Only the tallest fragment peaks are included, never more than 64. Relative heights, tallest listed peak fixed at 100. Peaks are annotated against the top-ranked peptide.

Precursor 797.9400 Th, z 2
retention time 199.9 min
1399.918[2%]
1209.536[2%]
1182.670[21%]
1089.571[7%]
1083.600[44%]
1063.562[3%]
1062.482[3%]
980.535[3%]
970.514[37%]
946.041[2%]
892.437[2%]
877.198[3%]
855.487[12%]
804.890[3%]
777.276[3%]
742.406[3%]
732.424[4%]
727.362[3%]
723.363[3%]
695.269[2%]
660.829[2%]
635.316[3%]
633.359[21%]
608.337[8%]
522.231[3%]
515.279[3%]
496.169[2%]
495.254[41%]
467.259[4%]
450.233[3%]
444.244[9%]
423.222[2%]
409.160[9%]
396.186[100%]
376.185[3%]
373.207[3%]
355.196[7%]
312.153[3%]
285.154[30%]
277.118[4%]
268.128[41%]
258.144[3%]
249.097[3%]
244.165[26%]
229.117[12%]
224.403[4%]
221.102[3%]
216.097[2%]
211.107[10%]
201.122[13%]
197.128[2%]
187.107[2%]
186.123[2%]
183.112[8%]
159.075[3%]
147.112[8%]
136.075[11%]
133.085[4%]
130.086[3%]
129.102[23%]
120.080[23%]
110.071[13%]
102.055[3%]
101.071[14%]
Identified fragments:
- y1 +K, 147.11
- y2 +P, 244.17
- y3 +E, 373.21
- y4 +A, 444.24
- y5 +A, 515.28
- y7 +NL, 742.41
- y8 +I, 855.49
- y9 +D, 970.51
- y10 +L, 1083.60
- y11 +V, 1182.67
- b3 +(carb)-IAG, 285.15
- y1-NH3, 130.09
- y3-H2O, 355.20
- b4-NH3, 396.19
- b5-NH3, 495.25
- b6-NH3, 608.34
- b7-NH3, 723.36
- a1, 129.10
- int. LD-CO, 201.12
- int. LD, 229.12
- imm Q, 101.07
- imm E, 102.06
Proposed peptide: (carb)-IAGQVLDINLAAEPK, 99%
Explained intensity: 64%; From protein: Heterogeneous nuclear ribonucleoproteins C1/C2 (HNRNPC, P07910); Location: 75-89; Measured neutral mass: 1593.865 Da

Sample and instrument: The sample derives from Homo sapiens. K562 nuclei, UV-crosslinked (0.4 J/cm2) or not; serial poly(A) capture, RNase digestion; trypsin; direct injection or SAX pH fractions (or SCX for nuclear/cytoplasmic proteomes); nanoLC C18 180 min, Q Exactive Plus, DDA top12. Experimental condition: strain: K562; material: nuclei; treatment: UV crosslinking; dose: 0.4 J/cm2 UVC; extract: serial poly(A) RNA interactome capture; method: nanoLC-MS/MS Q Exactive Plus, data-dependent; fraction: strong anion exchange pH 8. MS/MS fragmentation: HCD.